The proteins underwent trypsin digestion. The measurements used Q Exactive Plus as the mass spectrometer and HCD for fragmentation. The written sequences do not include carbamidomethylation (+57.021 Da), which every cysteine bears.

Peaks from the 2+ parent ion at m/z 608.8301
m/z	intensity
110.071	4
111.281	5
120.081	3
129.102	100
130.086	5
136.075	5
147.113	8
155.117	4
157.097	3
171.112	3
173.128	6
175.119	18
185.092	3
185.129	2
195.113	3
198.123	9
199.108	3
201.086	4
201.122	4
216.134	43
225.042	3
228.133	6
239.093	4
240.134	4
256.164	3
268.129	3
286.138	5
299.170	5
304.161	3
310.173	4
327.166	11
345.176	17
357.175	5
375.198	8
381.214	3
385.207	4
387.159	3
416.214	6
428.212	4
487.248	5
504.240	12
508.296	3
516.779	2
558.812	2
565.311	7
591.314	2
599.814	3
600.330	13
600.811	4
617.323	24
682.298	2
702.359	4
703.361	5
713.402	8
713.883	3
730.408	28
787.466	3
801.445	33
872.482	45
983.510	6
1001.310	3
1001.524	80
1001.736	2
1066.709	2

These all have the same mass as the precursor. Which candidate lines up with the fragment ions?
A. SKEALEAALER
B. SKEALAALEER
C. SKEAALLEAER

(C)

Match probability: 0.99
Peak assignments: 175.119 (y1), 185.129 (internal AL), 198.123 (b2-H2O), 199.108 (b2-NH3), 201.086 (internal EA), 216.134 (b2), 256.164 (internal AAL), 304.161 (y2), 327.166 (b3-H2O), 345.176 (b3), 375.198 (y3), 385.207 (internal EAAL), 416.214 (b4), 487.248 (b5), 504.240 (y4), 565.311 (y10^2+), 600.330 (b6), 617.323 (y5), 730.408 (y6), 801.445 (y7), 872.482 (y8), 983.510 (y9-H2O), 1001.524 (y9)